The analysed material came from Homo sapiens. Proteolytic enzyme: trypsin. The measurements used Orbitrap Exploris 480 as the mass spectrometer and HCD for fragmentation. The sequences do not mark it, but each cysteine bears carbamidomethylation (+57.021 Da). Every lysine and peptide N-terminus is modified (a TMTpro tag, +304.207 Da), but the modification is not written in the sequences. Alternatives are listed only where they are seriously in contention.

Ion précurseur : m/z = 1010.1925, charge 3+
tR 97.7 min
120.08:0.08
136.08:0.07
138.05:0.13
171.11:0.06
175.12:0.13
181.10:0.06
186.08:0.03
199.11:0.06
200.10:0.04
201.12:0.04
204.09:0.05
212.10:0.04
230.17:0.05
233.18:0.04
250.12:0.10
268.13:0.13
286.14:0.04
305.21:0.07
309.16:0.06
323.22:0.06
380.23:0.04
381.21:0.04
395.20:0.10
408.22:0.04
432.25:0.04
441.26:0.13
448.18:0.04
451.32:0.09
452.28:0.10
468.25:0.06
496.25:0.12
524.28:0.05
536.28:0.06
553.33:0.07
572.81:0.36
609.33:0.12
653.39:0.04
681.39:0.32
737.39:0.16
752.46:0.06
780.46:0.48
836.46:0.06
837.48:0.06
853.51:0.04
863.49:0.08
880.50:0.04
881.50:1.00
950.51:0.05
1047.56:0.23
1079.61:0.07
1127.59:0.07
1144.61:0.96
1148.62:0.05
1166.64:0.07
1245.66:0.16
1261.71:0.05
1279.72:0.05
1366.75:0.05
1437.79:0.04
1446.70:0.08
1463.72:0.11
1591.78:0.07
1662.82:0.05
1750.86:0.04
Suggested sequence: FTQVTPTSLSAQW[+31.9898]TPPNVQLTGYR (prob. 90%)
Modifications: dioxidation on W13; Formula: C130[13C]7H211N33[15N]2O42; Mass error: -2.3 ppm; Backbone bonds with an ion: 21 of 23; Protein: Fibronectin (FN1, P02751); Protein positions: 1821-1844; Protein's organism: Homo sapiens
Marked peaks: y1 +R 175.12 | y3 +GY 395.20 | y4 +T 496.25 | y5 +L 609.33 | y6 +Q 737.39 | y7 +V 836.46 | y8 +N 950.51 | y9 +P 1047.56 | y9^2 524.28 | y10 +P 1144.61 | y10^2 572.81 | y11 +T 1245.66 | y12 +W[+31.9898] 1463.72 | y13 +Q 1591.78 | y14 +A 1662.82 | b1 +F 452.28 | b2 +T 553.33 | b3 +Q 681.39 | b4 +V 780.46 | b5 +T 881.50 | b7 +PT 1079.61 | b8 +S 1166.64 | b9 +L 1279.72 | b10 +S 1366.75 | b11 +A 1437.79 | y10-NH3 1127.59 | y12-NH3 1446.70 | b5-H2O 863.49 | b8-H2O 1148.62 | b9-H2O 1261.71 | a3 653.39 | a4 752.46 | a5 853.51 | int. TP-CO 171.11 | int. TP-H2O 181.10 | int. TP 199.11 | int. AQ 200.10 | int. VT 201.12 | int. PN 212.10 | int. PTS-H2O 268.13 | int. PTS 286.14 | int. PPN 309.16 | int. PPNV 408.22 | int. QW[+31.9898]T 448.18 | int. PPNVQ 536.28 | imm(F) 120.08 | imm(Y) 136.08 | whole tag 305.21